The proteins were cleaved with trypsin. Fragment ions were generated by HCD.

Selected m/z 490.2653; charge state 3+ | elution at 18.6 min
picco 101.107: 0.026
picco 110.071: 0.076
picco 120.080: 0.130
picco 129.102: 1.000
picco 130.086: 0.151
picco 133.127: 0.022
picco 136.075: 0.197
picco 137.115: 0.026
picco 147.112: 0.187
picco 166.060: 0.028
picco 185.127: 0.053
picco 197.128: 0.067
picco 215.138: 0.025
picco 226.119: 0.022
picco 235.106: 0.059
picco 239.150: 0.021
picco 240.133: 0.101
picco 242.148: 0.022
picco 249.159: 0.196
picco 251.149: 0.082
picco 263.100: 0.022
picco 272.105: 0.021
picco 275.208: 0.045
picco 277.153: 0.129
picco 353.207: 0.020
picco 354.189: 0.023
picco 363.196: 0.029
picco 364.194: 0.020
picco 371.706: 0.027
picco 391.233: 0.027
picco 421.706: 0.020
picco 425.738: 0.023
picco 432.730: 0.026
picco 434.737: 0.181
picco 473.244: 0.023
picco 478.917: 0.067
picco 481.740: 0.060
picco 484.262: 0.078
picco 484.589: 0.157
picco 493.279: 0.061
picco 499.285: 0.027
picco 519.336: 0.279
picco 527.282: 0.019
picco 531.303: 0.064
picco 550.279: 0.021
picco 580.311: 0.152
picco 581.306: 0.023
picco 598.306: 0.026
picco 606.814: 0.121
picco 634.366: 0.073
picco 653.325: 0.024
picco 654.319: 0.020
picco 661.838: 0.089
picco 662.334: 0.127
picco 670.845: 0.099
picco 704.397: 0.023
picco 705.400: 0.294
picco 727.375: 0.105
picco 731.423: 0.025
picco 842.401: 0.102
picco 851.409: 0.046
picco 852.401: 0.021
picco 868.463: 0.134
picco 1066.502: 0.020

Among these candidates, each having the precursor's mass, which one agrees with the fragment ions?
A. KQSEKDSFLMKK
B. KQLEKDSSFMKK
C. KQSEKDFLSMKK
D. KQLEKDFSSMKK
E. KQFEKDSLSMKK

D, that is, KQLEKDFSSMKK. Matched b and y fragment ions: 9 for A, 12 for B, 9 for C, 14 for D and 6 for E.

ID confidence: almost certain
Identified fragments: 129.102 (y1-H2O), 147.112 (y1), 484.589 (precursor-NH3^3), 580.311 (y5), 130.086 (y1-NH3), 120.080 (b2-H2O^2), 662.334 (y11-NH3^2), 606.814 (y10^2), 727.375 (y6), 842.401 (y7), 240.133 (b2-NH3), 670.845 (y11^2), 661.838 (b11^2), 484.262 (precursor-H2O^3), 493.279 (y4), 275.208 (y2), 363.196 (b6-NH3^2), 499.285 (b4), 371.706 (b6^2), 101.107 (a1), 598.306 (y10-NH3^2), 653.325 (b11-NH3^2), 550.279 (y9^2), 239.150 (b2-H2O), 364.194 (y6^2), 421.706 (y7^2)